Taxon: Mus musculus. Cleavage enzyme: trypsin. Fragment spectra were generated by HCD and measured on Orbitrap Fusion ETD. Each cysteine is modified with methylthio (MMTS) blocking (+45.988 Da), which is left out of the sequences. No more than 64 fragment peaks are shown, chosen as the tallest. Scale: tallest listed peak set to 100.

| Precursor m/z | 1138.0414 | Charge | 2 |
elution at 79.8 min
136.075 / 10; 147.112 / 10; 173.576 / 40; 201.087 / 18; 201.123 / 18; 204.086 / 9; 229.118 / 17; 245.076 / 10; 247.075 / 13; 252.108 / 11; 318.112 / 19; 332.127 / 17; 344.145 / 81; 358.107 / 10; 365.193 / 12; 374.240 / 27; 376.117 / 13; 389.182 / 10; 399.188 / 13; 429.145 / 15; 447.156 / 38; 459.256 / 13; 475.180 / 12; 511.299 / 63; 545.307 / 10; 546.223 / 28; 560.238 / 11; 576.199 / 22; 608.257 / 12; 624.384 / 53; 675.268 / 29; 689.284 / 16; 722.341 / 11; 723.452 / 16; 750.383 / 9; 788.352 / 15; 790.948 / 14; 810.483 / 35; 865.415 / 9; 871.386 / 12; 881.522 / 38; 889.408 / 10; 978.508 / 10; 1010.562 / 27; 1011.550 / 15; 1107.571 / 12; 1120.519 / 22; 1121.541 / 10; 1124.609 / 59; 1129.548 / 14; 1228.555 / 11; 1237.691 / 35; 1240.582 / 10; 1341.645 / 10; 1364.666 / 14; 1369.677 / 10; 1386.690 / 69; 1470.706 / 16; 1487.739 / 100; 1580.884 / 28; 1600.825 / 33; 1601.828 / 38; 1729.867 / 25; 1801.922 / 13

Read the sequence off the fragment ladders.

Precursor m/z = 1138.0414, charge = 2+, neutral mass = 2274.068 Da.

Series: y; read from: C-terminus; start: water plus a proton (19.018):
y1 147.112: +128.094 = K
y3 374.240: +227.128 = perhaps A + R, or L/I + N, or Q + V (order unknown)
y4 511.299: +137.059 = H
y5 624.384: +113.085 = L/I
y6 723.452: +99.068 = V
y7 810.483: +87.031 = S
y8 881.522: +71.039 = A
y9 1010.562: +129.040 = E
y10 1124.609: +114.047 = N
y11 1237.691: +113.082 = L/I
y12 1386.690: +148.999 = C(+45.99)
y13 1487.739: +101.049 = T
y14 1600.825: +113.086 = L/I
y15 1729.867: +129.042 = E
From the end of the y ladder to the whole peptide (MH+): 545.21 = an unresolved gap

The b ladder begins at 1.007 (a proton) and is read from the N-terminus:
b2 229.118: +228.111 = perhaps D + L/I, or E + V, or M + P (order unknown)
b3 344.145: +115.027 = D
b5 546.223: +202.078 = perhaps A + M, or D + S, or T + T (order unknown)
b6 675.268: +129.045 = E
b7 788.352: +113.084 = L/I

Sequence with mass gaps: <228.111>D<202.078>ELTCLNEASVLH<227.128>K. Each L may be isoleucine.

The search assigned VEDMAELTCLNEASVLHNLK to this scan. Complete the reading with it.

Gap 228.111 -> VE (228.111)
Gap 202.078 -> MA (202.078)
Gap 227.128 -> NL (227.127)
Calculated mass 2274.069 Da; observed 2274.068 Da.

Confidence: 99%
Identified fragments: 147.112 (y1), 374.240 (y3), 511.299 (y4), 624.384 (y5), 723.452 (y6), 810.483 (y7), 881.522 (y8), 1010.562 (y9), 1124.609 (y10), 1237.691 (y11), 1386.690 (y12), 1487.739 (y13), 1600.825 (y14), 1729.867 (y15), 229.118 (b2), 344.145 (b3), 546.223 (b5), 675.268 (b6), 788.352 (b7), 1107.571 (y10-NH3), 1470.706 (y13-NH3), 871.386 (b8-H2O), 201.123 (a2), 201.087 (int AE), 245.076 (int ED), 247.075 (int DM), 252.108 (int HN), 318.112 (int DMA), 332.127 (int MAE), 358.107 (int EDM-H2O), 365.193 (int LHN), 376.117 (int EDM), 447.156 (int EDMA), 1601.828 (y14 iso1)